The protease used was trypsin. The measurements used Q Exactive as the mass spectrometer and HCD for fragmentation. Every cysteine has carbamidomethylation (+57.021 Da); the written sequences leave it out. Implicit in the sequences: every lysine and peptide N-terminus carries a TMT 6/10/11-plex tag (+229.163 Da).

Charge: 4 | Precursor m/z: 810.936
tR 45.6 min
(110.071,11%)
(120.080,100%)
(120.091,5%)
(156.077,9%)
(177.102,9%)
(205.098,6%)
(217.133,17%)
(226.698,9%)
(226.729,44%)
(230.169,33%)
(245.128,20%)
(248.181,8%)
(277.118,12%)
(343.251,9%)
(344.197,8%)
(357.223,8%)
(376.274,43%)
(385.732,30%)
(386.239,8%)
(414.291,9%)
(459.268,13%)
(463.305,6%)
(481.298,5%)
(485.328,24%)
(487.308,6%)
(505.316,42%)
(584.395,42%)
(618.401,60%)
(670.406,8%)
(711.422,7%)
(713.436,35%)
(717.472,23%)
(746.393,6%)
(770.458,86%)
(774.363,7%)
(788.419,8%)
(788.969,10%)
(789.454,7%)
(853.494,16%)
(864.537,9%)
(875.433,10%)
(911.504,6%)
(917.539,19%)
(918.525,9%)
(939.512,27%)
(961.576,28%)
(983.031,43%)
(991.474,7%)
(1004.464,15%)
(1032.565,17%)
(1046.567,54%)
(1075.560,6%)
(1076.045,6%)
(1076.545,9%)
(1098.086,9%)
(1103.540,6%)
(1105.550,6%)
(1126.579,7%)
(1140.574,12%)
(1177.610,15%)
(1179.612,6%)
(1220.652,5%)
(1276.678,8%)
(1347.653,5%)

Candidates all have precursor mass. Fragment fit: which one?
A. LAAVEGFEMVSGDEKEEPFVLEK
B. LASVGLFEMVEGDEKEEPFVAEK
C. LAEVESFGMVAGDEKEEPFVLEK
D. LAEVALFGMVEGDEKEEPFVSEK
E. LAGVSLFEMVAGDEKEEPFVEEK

Answer: A
Match counts for b and y ions: 23 for A, 12 for B, 14 for C, 5 for D and 11 for E.

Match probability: 0.99
Ions assigned: y1 at 376.27 | y2 at 505.32 | y3 at 618.40 | y4 at 717.47 | y5 at 864.54 | y6++ at 481.30 | y9++ at 788.97 | y10++ at 853.49 | y12++ at 939.51 | y13++ at 983.03 | y14++ at 1032.57 | y15++ at 1098.09 | b1 at 343.25 | b2 at 414.29 | b3 at 485.33 | b4 at 584.40 | b5 at 713.44 | b6 at 770.46 | b8 at 1046.57 | b9 at 1177.61 | b10 at 1276.68 | b16++ at 1076.05 | b17++ at 1140.57 | y2-H2O at 487.31 | internal GF-CO at 177.10 | internal GF at 205.10 | internal PF-CO at 217.13 | internal PF at 245.13 | internal FE at 277.12 | internal PFV at 344.20 | imm F at 120.08 | whole tag at 230.17 | b16++ M+1 at 1076.55